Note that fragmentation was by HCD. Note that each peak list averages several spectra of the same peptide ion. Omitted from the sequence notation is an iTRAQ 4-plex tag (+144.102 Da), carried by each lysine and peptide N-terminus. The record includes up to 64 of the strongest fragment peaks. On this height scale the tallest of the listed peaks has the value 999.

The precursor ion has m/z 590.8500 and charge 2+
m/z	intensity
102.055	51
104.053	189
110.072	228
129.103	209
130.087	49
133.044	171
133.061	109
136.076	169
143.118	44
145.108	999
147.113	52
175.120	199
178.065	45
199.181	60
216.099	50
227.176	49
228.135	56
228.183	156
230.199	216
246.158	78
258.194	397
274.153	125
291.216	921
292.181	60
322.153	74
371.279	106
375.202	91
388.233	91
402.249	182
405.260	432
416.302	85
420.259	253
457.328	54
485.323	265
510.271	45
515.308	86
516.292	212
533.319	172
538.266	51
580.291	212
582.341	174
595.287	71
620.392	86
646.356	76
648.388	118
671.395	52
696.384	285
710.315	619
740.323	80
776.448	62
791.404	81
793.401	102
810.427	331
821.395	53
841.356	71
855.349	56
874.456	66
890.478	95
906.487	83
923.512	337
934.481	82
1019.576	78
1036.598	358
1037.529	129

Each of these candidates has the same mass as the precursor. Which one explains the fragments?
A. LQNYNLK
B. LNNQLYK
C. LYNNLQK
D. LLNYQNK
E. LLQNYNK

It is D, LLNYQNK.

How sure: almost certain, 99%
What each peak is:
- whole tag, 145.108
- y1, 291.216
- y2, 405.260
- b1, 258.194
- y6, 923.512
- y5, 810.427
- y4, 696.384
- b3, 485.323
- a1, 230.199
- y3-NH3, 516.292
- precursor-NH3²⁺, 582.341
- y3, 533.319
- imm. Y, 136.076
- b4, 648.388
- b2, 371.279
- y5-NH3, 793.401
- y2-NH3, 388.233
- y3-H2O, 515.308
- a4, 620.392
- y6-NH3, 906.487
- b5, 776.448
- internal LN, 228.135
- a3, 457.328